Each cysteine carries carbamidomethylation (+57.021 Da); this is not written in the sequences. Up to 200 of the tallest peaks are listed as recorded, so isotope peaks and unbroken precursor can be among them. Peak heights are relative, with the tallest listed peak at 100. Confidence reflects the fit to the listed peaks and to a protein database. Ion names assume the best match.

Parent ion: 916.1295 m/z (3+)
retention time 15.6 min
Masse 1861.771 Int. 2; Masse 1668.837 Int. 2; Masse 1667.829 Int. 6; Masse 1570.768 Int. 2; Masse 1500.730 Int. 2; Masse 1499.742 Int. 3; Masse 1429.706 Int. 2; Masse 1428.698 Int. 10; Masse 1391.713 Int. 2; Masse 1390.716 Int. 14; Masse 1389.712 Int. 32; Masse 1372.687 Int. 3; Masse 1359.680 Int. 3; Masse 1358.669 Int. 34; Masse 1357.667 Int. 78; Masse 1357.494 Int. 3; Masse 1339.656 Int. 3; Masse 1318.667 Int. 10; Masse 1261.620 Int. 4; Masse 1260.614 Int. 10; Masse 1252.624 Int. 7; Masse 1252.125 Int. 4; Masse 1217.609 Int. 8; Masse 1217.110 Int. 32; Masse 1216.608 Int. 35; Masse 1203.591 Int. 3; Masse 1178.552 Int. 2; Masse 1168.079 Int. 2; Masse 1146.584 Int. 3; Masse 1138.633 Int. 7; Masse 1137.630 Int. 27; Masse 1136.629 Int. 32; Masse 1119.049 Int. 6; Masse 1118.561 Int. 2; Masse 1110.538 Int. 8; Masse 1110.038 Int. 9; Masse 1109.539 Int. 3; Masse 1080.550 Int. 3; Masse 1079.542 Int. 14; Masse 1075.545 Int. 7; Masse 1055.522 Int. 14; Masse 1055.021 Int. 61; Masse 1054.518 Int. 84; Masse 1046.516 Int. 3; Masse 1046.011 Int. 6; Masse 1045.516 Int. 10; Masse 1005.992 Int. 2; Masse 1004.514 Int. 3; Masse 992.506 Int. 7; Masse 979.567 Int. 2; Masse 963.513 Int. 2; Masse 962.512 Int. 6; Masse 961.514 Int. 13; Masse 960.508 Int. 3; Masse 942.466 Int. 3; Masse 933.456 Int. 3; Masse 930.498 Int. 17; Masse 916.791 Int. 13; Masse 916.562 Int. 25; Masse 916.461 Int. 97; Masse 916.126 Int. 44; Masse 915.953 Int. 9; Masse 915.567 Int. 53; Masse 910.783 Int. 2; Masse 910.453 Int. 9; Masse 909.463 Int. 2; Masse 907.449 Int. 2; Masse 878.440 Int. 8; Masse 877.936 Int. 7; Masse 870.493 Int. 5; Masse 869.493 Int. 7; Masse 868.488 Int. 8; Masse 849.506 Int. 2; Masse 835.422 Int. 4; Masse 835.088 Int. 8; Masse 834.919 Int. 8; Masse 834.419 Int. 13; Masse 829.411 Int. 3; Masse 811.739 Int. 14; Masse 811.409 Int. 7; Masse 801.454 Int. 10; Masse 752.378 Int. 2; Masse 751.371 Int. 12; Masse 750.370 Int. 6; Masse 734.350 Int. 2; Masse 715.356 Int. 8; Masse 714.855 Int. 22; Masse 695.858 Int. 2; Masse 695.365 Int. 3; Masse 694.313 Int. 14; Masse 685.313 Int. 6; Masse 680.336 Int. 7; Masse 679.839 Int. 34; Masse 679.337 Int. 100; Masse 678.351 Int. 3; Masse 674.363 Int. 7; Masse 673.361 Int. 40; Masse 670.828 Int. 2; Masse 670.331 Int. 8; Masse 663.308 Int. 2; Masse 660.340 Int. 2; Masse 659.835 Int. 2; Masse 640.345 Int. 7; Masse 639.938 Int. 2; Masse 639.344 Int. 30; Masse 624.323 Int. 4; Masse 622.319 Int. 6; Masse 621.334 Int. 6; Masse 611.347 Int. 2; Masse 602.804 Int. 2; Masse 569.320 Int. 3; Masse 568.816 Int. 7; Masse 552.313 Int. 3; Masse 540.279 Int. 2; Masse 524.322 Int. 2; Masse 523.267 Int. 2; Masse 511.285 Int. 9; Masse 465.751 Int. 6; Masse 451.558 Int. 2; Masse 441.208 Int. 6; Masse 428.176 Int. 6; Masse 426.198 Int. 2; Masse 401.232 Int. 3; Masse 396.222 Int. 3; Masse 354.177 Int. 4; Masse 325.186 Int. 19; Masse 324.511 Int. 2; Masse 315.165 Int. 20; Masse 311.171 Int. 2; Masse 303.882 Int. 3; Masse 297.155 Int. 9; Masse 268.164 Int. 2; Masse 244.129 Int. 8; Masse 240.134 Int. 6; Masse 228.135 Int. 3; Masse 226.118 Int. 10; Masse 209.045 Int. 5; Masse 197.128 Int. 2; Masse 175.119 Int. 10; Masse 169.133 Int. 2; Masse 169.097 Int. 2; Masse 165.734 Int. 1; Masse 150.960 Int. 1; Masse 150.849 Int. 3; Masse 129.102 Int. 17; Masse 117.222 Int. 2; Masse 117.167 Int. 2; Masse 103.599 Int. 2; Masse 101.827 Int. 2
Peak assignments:
m/z 175.119: y(1) +R
m/z 673.361: y(6)
m/z 801.454: y(7) +K
m/z 401.232: y(7) 2+
m/z 930.498: y(8) +E
m/z 465.751: y(8) 2+
m/z 1045.516: y(9) +D
m/z 523.267: y(9) 2+
m/z 1146.584: y(10) +T
m/z 1203.591: y(11) +G
m/z 1260.614: y(12) +G
m/z 1357.667: y(13) +P
m/z 679.337: y(13) 2+
m/z 1428.698: y(14) +A
m/z 714.855: y(14) 2+
m/z 1499.742: y(15) +A
m/z 750.370: y(15) 2+
m/z 1570.768: y(16) +A
m/z 1667.829: y(17) +P
m/z 834.419: y(17) 2+
m/z 877.936: y(18) 2+ +S
m/z 1005.992: y(20) 2+ +QQ
m/z 1054.518: y(21) 2+ +P
m/z 1168.079: y(23) 2+ +VQ
m/z 1216.608: y(24) 2+ +P
m/z 811.409: y(24) 3+
m/z 1252.125: y(25) 2+ +A
m/z 835.088: y(25) 3+
m/z 244.129: b(2) +DK
m/z 315.165: b(3) +A
m/z 511.285: b(5) +PV
m/z 639.344: b(6) +Q
m/z 992.506: b(9) +PQQ
m/z 1079.542: b(10) +S
m/z 540.279: b(10) 2+
m/z 624.323: b(12) 2+ +PA
m/z 1318.667: b(13) +A
m/z 659.835: b(13) 2+
m/z 1389.712: b(14) +A
m/z 695.365: b(14) 2+
m/z 1339.656: y(13)-H2O
m/z 670.331: y(13)-H2O 2+
m/z 933.456: y(19)-NH3 2+
m/z 1109.539: y(22)-H2O 2+
m/z 1110.038: y(22)-NH3 2+
m/z 226.118: b(2)-H2O
m/z 297.155: b(3)-H2O
m/z 621.334: b(6)-H2O
m/z 622.319: b(6)-NH3
m/z 311.171: b(6)-H2O 2+
m/z 1372.687: b(14)-NH3
m/z 611.347: a(6)
m/z 910.453: precursor-NH3 3+
m/z 916.126: precursor 3+
m/z 169.097: int(AP)
m/z 169.133: int(PV-CO)
m/z 197.128: int(PV)
m/z 228.135: int(VQ)
m/z 240.134: int(PAA)
m/z 268.164: int(APV)
m/z 325.186: int(PVQ)
m/z 354.177: int(QPQ)
m/z 396.222: int(APVQ)
m/z 428.176: int(PGGTD)
m/z 441.208: int(PQQS)
m/z 678.351: int(PVQPQQ)
m/z 640.345: b(6) isotope
m/z 660.340: b(13) 2+ isotope
m/z 670.828: y(13)-H2O 2+ isotope
m/z 674.363: y(6) isotope
m/z 679.839: y(13) 2+ isotope
m/z 680.336: y(13) 2+ 2nd isotope
m/z 715.356: y(14) 2+ isotope
m/z 811.739: y(24) 3+ isotope
m/z 834.919: y(17) 2+ isotope
m/z 835.422: y(25) 3+ isotope
m/z 878.440: y(18) 2+ isotope
m/z 910.783: precursor-NH3 3+ isotope
m/z 916.461: precursor 3+ isotope
m/z 916.791: precursor 3+ 2nd isotope
m/z 1046.516: y(9) isotope
m/z 1055.021: y(21) 2+ isotope
m/z 1055.522: y(21) 2+ 2nd isotope
m/z 1080.550: b(10) isotope
m/z 1110.538: y(22)-NH3 2+ isotope
m/z 1217.110: y(24) 2+ isotope
m/z 1217.609: y(24) 2+ 2nd isotope
m/z 1252.624: y(25) 2+ isotope
m/z 1261.620: y(12) isotope
m/z 1358.669: y(13) isotope
m/z 1359.680: y(13) 2nd isotope
m/z 1390.716: b(14) isotope
m/z 1391.713: b(14) 2nd isotope
m/z 1429.706: y(14) isotope
m/z 1668.837: y(17) isotope
Call: DKAPVQPQQSPAAAPGGTDEKPSGKER
Confidence: secure
Share of listed intensity explained: 78% | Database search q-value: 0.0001 | Source protein: 26S proteasome non-ATPase regulatory subunit 2 (PSMD2, Q13200) | Protein positions: 7-33 | Measured neutral mass: 2745.367 Da

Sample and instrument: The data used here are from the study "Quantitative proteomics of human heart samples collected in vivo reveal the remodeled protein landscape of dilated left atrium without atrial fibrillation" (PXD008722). Source organism: Homo sapiens. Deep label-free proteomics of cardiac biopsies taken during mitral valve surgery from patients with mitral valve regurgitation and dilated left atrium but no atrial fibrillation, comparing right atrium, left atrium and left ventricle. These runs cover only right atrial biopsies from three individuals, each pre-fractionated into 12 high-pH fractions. Experimental condition: material: right atrium biopsy; clinical group: mitral valve regurgitation; fraction: 2. The protease here was trypsin. The mass spectrometer used was Q Exactive, with HCD as the fragmentation method.